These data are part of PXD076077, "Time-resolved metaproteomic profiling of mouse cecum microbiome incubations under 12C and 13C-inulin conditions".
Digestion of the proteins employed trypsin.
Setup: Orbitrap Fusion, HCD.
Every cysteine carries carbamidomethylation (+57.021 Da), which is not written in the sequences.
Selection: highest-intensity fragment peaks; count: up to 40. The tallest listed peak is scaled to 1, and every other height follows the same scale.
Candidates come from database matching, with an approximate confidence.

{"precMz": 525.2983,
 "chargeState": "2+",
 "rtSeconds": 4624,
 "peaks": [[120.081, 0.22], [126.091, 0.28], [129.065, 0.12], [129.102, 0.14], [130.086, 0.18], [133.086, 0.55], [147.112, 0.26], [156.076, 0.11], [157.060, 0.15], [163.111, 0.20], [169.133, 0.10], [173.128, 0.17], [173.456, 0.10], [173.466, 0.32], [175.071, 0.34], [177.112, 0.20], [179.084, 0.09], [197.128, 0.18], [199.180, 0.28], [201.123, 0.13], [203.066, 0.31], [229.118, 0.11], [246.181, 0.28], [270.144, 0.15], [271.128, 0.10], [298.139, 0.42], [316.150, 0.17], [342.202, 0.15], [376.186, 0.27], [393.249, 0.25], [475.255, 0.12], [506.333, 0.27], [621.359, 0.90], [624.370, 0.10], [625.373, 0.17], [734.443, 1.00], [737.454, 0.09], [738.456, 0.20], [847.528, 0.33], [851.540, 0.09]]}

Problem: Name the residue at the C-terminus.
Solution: Lysine (K).

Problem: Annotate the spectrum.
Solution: {"imm. F": 120.081, "y1-H2O": 129.102, "y1-NH3": 130.086, "y1": 147.112, "internal SL-CO": 173.128, "a2": 175.071, "internal SL": 201.123, "b2": 203.066, "internal ID": 229.118, "y2": 246.181, "b3-H2O": 298.139, "b3": 316.150, "internal LID": 342.202, "internal DLF": 376.186, "y3": 393.249, "internal DLFV": 475.255, "y4": 506.333, "y5": 621.359, "y6": 734.443, "y7": 847.528}

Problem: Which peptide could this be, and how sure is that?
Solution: N[Deamidated]SLIDLFVK
Certainty: 98%
Other contenders: none in contention

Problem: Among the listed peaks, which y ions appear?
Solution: y1, y2, y3, y4, y5, y6 and y7.

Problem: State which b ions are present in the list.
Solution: b2 and b3.

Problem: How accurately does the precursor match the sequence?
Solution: Compared with the calculated m/z (525.2975), the error amounts to +1.5 ppm.

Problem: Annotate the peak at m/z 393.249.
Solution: m/z 393.249 represents y3, namely the last 3 residues (FVK), charge 1+.